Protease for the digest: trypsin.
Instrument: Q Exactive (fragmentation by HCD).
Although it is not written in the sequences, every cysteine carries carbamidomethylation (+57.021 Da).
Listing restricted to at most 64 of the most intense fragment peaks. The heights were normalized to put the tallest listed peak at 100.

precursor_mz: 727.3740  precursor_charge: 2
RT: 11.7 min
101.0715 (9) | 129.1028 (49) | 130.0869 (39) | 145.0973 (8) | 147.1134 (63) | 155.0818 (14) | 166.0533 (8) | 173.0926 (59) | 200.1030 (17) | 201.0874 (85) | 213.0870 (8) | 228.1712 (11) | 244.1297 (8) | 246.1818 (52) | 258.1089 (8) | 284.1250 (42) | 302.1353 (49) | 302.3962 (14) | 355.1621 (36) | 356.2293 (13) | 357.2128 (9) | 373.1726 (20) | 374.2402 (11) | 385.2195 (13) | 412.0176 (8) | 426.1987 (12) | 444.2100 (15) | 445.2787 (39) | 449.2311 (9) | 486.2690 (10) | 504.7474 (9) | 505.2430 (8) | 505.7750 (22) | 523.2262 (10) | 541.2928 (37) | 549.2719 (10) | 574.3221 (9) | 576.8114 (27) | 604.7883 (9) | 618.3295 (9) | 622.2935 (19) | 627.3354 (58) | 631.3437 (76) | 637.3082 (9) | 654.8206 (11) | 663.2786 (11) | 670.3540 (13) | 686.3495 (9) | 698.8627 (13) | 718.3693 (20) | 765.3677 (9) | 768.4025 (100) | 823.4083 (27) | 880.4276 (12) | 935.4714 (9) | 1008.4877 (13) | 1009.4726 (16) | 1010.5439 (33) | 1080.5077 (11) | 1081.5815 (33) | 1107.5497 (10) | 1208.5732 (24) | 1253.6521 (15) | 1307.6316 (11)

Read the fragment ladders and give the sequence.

For precursor m/z 727.3740 and charge 2+: neutral mass 1452.733 Da.

y ions: C-terminus first, starting mass water plus a proton (19.018):
y1 147.1134: +128.0956 = K
y2 246.1818: +99.0684 = V
y3 374.2402: +128.0584 = Q
y4 445.2787: +71.0385 = A
y5 574.3221: +129.0434 = E
y6 631.3437: +57.0216 = G
y7 768.4025: +137.0588 = H
y? 1010.5439: +242.1414 = possibly E + L/I, or K + N
y? 1081.5815: +71.0376 = A
y? 1253.6521: +172.0706 = possibly A + T
Remainder from the last y ion to MH+: 200.09 = possibly A + E

Beginning at a proton (1.007), read the b ions from the N-terminus:
b2 201.0874: +200.0801 = possibly A + E
b3 302.1353: +101.0479 = T
b4 373.1726: +71.0373 = A
b5 444.2100: +71.0374 = A
b? 686.3495: +242.1395 = possibly E + L/I, or K + N
b? 823.4083: +137.0588 = H
b? 880.4276: +57.0193 = G
b? 1009.4726: +129.0450 = E
b? 1080.5077: +71.0351 = A
b? 1208.5732: +128.0655 = Q
b? 1307.6316: +99.0584 = V
Between the last b ion and the whole peptide (MH+ - H2O): 128.10 = K

These singly charged ions give only part of the sequence: [200.0801]TAA[242.1395]HGEAQVK.

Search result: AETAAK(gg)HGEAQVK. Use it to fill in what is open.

The gap of 200.0801 is AE, calculated 200.080.
The gap of 242.1395 is K(gg), calculated 242.138.
The peptide's calculated mass is 1452.732 Da.

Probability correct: 0.99
Peak annotations:
ion	m/z
imm Q	101.0715
y1-H2O	129.1028
y1-NH3	130.0869
y1	147.1134
a2	173.0926
int. AQ	200.1030
b2	201.0874
y2-H2O	228.1712
int. TAA	244.1297
y2	246.1818
int. GEA	258.1089
b3-H2O	284.1250
b3	302.1353
b4-H2O	355.1621
y3-H2O	356.2293
y3-NH3	357.2128
b4	373.1726
y3	374.2402
int. AAK(gg)	385.2195
b5-H2O	426.1987
b5	444.2100
y4	445.2787
int. TAAK(gg)	486.2690
b9^2+	505.2430
y8^2+	505.7750
y9^2+	541.2928
y5	574.3221
y10^2+	576.8114
b11^2+	604.7883
y11-H2O^2+	618.3295
y11^2+	627.3354
y6	631.3437
b6	686.3495
prec-H2O^2+	718.3693
y7	768.4025
b7	823.4083
b8	880.4276
b9	1009.4726
y8	1010.5439
b10	1080.5077
y9	1081.5815
b11	1208.5732
y11	1253.6521
b12	1307.6316